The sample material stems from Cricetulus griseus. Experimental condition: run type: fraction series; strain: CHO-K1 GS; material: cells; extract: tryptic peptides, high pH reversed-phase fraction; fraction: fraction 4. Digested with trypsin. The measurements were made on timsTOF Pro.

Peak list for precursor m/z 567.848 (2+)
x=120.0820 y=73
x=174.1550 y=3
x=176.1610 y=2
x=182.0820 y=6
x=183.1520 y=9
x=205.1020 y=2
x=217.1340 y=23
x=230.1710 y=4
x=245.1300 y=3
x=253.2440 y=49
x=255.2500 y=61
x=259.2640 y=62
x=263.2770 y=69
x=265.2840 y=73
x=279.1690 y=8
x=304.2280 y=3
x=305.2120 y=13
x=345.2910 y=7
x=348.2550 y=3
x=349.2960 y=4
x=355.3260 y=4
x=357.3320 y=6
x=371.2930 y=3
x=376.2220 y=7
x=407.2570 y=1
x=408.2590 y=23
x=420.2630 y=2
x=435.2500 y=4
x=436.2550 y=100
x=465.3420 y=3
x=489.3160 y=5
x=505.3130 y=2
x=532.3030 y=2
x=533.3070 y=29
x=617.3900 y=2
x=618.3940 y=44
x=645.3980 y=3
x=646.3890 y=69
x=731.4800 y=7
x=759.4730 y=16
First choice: [+304.2071]-MPIIPFL (90%)
Modifications: a TMTpro tag on the N-terminus; Molecular formula: C50[13C]7H92N8[15N]2O11S; Bond coverage: 5 of 6; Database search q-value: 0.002; Specificity: one end was not made by the enzyme
Identified fragments: Imm-F (120.0820); int PF-CO (217.1340); int PF (245.1300); y2 (279.1690); cleaved tag (305.2120); y3 (376.2220); a1 (408.2590); b1 (436.2550); a2 (505.3130); b2 (533.3070); a3 (618.3940); b3 (646.3890); a4 (731.4800); b4 (759.4730)